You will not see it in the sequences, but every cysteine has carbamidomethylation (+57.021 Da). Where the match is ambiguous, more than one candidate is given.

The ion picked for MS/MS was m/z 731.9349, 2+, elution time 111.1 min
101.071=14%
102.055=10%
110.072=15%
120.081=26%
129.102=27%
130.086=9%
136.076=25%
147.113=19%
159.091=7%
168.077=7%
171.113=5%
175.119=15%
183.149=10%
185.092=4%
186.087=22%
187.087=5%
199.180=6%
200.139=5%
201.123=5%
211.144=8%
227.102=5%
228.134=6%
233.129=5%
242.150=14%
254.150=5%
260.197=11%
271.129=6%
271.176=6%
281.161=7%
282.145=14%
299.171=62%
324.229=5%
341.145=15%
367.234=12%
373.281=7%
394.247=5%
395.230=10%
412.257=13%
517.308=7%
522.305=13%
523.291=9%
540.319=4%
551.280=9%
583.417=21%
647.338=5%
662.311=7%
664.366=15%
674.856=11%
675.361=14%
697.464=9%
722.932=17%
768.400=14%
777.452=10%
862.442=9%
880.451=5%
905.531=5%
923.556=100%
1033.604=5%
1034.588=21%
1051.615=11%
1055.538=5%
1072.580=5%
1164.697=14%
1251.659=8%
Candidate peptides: {"QGLLQPENPLLLK": 0.99}
Mods: none; Calculated mass: 1461.8555 Da; Precursor mass error: -0.2 ppm; Explained intensity: 72%; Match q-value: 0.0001; Species: Mus musculus; Neutral mass: 1461.855 Da; Stretches of unproven order: Q1-G2, P6-E7, P9-L10
Fragment assignments: y8 923.56, b3 299.17, y1-H2O 129.10, b2 186.09, y5 583.42, y9-NH3 1034.59, y1 147.11, p-H2O^2 722.93, internal-PENPLL 664.37, internal-PEN 341.15, internal-LQ 242.15, a1 101.07, b3-NH3 282.15, y10 1164.70, b5-H2O 522.31, b4 412.26, y2 260.20, y9 1051.62, b4-NH3 395.23, internal-PL-CO 183.15, Imm-E 102.06, b8-H2O 862.44, y1-NH3 130.09, internal-PENPL 551.28, b5-NH3 523.29, y6 697.46, internal-PL 211.14, y3 373.28, b2-H2O 168.08, b3-H2O 281.16, y9-H2O^2 517.31, a3 271.18, b4-H2O 394.25, b10-H2O 1072.58, b8 880.45, y9-H2O 1033.60, internal-GL 171.11, internal-PE 227.10, internal-PLL 324.23, b5 540.32

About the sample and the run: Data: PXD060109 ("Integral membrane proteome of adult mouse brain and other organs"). Biological source: Mus musculus. The sample: genotype: wild type; material: intestine; extract: integral membrane fraction (carbonate-extracted); time: adult. For digestion, trypsin was used.